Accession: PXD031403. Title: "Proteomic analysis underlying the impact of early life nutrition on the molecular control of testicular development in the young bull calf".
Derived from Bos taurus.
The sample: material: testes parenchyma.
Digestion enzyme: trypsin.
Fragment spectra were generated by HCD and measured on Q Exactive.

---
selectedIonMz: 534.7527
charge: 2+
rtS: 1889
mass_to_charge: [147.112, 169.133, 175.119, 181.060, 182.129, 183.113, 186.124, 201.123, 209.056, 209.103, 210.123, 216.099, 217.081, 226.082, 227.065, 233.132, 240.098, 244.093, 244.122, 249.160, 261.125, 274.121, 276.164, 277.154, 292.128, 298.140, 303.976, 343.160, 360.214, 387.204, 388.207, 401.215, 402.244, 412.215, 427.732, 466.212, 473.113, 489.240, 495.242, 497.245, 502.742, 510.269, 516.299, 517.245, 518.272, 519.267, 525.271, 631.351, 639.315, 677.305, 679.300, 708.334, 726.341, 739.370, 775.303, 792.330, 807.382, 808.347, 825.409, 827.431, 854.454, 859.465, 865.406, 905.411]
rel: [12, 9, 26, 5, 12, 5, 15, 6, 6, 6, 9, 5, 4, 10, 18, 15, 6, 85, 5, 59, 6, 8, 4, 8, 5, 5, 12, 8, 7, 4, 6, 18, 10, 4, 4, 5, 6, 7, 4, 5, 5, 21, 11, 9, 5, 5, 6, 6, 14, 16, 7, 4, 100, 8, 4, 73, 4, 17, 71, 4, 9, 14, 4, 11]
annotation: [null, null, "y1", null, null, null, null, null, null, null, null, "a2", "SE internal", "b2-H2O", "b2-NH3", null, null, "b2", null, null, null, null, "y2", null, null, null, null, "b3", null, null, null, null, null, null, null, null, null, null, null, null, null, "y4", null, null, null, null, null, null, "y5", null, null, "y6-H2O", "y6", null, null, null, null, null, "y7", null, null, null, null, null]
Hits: {"DQVSESFTR": "99%"}
PTMs: none
Elemental formula: C44H69N13O18
Error: +2.3 ppm
Explained intensity: 42%
Backbone bonds with an ion: 6 of 8
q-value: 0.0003
Protein: E3 ubiquitin-protein ligase RNF213 (LOC509283, A0A3Q1LV49)
Residues: 4014-4022
Organism: Bos taurus
Order not shown by the fragments: D1-Q2, S6-F7